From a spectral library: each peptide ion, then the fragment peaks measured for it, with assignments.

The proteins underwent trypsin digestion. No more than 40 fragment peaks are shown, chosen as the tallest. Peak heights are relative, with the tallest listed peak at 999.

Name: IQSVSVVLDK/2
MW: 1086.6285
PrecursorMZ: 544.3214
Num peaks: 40
84.048 150
84.086 233
86.099 999 imm. L/I
110.071 150
129.102 150 y1-H2O
131.120 308
131.133 150
143.128 150
147.114 150 y1
159.117 150
166.088 150
173.133 150
175.118 233
187.110 383
201.123 233
208.104 150
217.134 233
226.114 150
242.147 150 b2
242.162 150
244.129 233 y2-H2O
245.125 308
246.137 150
256.135 308
262.133 383 y2
274.134 150
286.185 308
310.181 150
340.219 150
345.211 233
355.197 308
375.236 308 y3
474.271 233
514.298 233
614.379 233
660.379 233 y6
761.456 233
846.478 233
846.506 233 y8
858.470 233
Confidence in the match: 0.99